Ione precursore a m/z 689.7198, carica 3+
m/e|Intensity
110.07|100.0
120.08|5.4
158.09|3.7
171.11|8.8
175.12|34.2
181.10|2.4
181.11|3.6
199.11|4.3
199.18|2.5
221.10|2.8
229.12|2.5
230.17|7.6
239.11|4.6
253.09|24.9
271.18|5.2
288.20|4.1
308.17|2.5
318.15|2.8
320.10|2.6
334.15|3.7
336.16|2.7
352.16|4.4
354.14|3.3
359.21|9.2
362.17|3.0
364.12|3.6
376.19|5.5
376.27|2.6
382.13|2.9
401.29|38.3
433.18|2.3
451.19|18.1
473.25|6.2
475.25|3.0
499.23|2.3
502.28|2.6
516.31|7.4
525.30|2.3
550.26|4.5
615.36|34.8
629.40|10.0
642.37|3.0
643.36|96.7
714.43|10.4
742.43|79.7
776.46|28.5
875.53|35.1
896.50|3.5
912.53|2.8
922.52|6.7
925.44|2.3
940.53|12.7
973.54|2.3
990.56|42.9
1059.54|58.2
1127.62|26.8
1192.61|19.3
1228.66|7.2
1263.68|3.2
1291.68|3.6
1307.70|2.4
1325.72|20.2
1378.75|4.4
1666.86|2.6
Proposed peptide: (tmt)-ENGIVPTHDVFIDLIR (confidence 99%)
Monoisotopic mass: 2066.1363 Da | Protein's organism: Nematostella vectensis | Neutral mass: 2066.138 Da | Order taken from the database: G3-I4
Peaks accounted for: 110.07 is immonium H, 120.08 is immonium F, 158.09 is y1-NH3, 171.11 is internal GI, 175.12 is y1, 181.10 is internal PT-H2O, 199.11 is internal PT, 221.10 is internal TH-H2O, 229.12 is internal ID, 230.17 is whole tag, 239.11 is internal TH, 253.09 is internal HD, 271.18 is y2-NH3, 288.20 is y2, 318.15 is internal PTH-H2O, 336.16 is internal PTH, 352.16 is internal HDV, 354.14 is internal THD, 359.21 is b1, 362.17 is internal DVF, 376.19 is internal FID, 401.29 is y3, 451.19 is internal PTHD, 473.25 is b2, 475.25 is internal DVFI, 499.23 is internal HDVF, 502.28 is a3, 516.31 is y4, 550.26 is internal PTHDV, 615.36 is a4, 629.40 is y5, 643.36 is b4, 714.43 is a5, 742.43 is b5, 776.46 is y6, 875.53 is y7, 912.53 is a7, 922.52 is b7-H2O, 940.53 is b7, 973.54 is y8-NH3, 990.56 is y8, 1127.62 is y9, 1192.61 is b9, 1228.66 is y10, 1263.68 is a10, 1291.68 is b10, 1307.70 is y11-H2O, 1325.72 is y11, 1666.86 is b13

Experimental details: The sample was taken from Nematostella vectensis. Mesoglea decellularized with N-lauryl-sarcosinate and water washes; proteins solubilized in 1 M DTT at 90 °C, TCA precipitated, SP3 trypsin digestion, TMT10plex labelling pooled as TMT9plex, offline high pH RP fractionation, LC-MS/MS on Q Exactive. Conditions of this sample: material: decellularized mesoglea (extracellular matrix). Proteins were digested with trypsin. MS used: Q Exactive.